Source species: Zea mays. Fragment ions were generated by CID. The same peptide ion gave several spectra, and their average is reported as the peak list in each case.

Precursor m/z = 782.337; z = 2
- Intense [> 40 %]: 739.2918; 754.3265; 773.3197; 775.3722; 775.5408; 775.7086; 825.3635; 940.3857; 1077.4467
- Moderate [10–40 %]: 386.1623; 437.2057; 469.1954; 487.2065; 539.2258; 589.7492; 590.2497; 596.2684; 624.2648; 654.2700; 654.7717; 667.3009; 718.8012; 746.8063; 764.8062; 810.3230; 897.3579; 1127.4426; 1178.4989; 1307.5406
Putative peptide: AGQETHDASTEFDR [0.99]
Formula: C63H94N20O27
Fragment annotation:
* 386.1623 = b4
* 437.2057 = y3
* 469.1954 = b5-H2O
* 487.2065 = b5
* 539.2258 = y9++
* 589.7492 = y10++
* 590.2497 = y10++ isotope
* 596.2684 = a6
* 624.2648 = b6
* 654.2700 = y11++
* 654.7717 = y11++ isotope
* 667.3009 = y5
* 739.2918 = b7
* 746.8063 = y13++
* 754.3265 = y6
* 773.3197 = parent-H2O++
* 810.3230 = b8
* 825.3635 = y7
* 897.3579 = b9
* 940.3857 = y8
* 1077.4467 = y9
* 1127.4426 = b11
* 1178.4989 = y10
* 1307.5406 = y11